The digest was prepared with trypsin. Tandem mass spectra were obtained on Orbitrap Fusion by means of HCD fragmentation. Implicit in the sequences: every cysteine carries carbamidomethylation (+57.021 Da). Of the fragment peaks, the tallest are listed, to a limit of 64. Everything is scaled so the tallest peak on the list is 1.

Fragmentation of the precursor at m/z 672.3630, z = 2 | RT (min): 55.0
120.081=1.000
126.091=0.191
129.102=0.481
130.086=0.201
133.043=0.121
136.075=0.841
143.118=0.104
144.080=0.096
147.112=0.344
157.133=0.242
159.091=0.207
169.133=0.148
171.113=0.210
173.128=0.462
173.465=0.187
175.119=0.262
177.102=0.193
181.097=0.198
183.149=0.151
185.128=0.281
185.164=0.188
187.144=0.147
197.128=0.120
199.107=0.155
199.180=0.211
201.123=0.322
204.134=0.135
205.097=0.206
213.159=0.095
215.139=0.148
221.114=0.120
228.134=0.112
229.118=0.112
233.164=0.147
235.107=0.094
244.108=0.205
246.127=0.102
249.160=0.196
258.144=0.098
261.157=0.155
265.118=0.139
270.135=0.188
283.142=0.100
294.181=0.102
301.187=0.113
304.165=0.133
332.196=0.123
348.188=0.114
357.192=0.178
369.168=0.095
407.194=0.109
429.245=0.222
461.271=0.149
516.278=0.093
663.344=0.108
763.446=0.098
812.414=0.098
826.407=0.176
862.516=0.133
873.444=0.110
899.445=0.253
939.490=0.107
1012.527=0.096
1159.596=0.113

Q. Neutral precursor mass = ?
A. (m/z − 1.00728) × 2 = 1342.711 Da.

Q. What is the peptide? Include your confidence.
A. IAFLSYSTLGSGK
Est. probability: 99%
Could also be: nothing close

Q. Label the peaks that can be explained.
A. 120.081: immonium F, 136.075: immonium Y, 129.102: y(1)-H2O, 147.112: y(1), 185.128: b(2), 899.445: y(9), 157.133: a(2), 130.086: y(1)-NH3, 461.271: y(5), 204.134: y(2), 332.196: b(3), 348.188: y(4), 1159.596: y(11), 258.144: int LGS, 812.414: y(8), 1012.527: y(10)